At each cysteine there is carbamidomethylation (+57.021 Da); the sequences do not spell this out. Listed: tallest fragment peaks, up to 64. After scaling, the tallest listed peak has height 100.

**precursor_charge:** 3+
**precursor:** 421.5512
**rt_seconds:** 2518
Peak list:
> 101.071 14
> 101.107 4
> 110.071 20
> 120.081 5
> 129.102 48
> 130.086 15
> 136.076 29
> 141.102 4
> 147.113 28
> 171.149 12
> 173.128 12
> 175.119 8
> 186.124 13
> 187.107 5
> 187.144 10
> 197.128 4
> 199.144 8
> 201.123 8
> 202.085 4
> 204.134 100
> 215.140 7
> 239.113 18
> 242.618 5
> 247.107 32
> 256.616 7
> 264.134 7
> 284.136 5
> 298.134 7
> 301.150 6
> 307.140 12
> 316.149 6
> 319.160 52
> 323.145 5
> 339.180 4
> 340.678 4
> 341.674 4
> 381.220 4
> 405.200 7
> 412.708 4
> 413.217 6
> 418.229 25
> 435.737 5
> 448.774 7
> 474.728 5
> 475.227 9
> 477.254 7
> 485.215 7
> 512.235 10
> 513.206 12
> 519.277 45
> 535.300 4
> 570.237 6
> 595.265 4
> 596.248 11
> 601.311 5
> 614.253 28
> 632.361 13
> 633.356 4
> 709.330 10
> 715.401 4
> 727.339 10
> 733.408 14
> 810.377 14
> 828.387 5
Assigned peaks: 101.071 is a1, 101.107 is imm. K, 110.071 is imm. H, 129.102 is y1-H2O, 130.086 is y1-NH3, 136.076 is imm. Y, 147.113 is y1, 173.128 is int TV-CO, 186.124 is y2-H2O, 187.107 is y2-NH3, 187.144 is int TL-CO, 197.128 is int TL-H2O, 201.123 is int TV, 204.134 is y2, 215.140 is int TL, 239.113 is int TH, 256.616 is b4-H2O²⁺, 264.134 is a2, 301.150 is y3-H2O, 307.140 is b5-H2O²⁺, 316.149 is b5²⁺, 319.160 is y3, 418.229 is y4, 435.737 is y8²⁺, 477.254 is y9-H2O²⁺, 513.206 is b4-NH3, 519.277 is y5, 614.253 is b5-NH3, 632.361 is y6, 715.401 is y7-H2O, 727.339 is b6-NH3, 733.408 is y7, 828.387 is b7-NH3
Possible identities:
  QYTHTLTVDGK - 0.99
Modifications: none
Chemical formula: C55H87N15O19
Calculated mass: 1261.6303 Da
Intensity explained: 73%
Bond coverage: 8 of 10
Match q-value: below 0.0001
Residues the ladder does not order: Q1-T3

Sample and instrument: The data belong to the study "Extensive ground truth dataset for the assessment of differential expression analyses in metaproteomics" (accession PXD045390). Digestion enzyme: trypsin. Tandem mass spectra were obtained on Orbitrap Exploris 480 by means of HCD fragmentation.